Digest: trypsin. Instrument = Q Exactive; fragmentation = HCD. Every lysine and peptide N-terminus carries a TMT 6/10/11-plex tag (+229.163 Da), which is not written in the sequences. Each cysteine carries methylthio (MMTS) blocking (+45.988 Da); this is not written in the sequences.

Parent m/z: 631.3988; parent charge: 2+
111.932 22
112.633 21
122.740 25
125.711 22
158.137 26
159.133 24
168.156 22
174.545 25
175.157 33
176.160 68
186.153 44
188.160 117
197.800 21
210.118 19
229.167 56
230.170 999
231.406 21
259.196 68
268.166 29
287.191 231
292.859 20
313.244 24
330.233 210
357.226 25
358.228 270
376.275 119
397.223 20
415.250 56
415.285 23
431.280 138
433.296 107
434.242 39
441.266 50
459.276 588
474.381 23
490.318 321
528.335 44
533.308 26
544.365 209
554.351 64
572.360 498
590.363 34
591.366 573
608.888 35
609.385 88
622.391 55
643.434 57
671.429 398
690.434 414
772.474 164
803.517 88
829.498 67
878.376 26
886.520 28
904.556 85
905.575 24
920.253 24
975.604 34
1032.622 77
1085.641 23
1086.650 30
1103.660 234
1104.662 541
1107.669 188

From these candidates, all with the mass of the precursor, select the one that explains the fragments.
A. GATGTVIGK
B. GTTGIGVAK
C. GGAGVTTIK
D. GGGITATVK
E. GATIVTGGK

The peptide is GATIVTGGK (E).

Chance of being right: 99%
Explained peaks: {"230.170": "intact tag", "259.196": "a1", "287.191": "b1", "330.233": "a2", "358.228": "b2", "376.275": "y1", "415.285": "y2-H2O", "431.280": "a3", "433.296": "y2", "441.266": "b3-H2O", "459.276": "b3", "490.318": "y3", "544.365": "a4", "554.351": "b4-H2O", "572.360": "b4", "591.366": "y4", "622.391": "p-H2O(2+)", "643.434": "a5", "671.429": "b5", "690.434": "y5", "772.474": "b6", "803.517": "y6", "829.498": "b7", "886.520": "b8", "975.604": "y8"}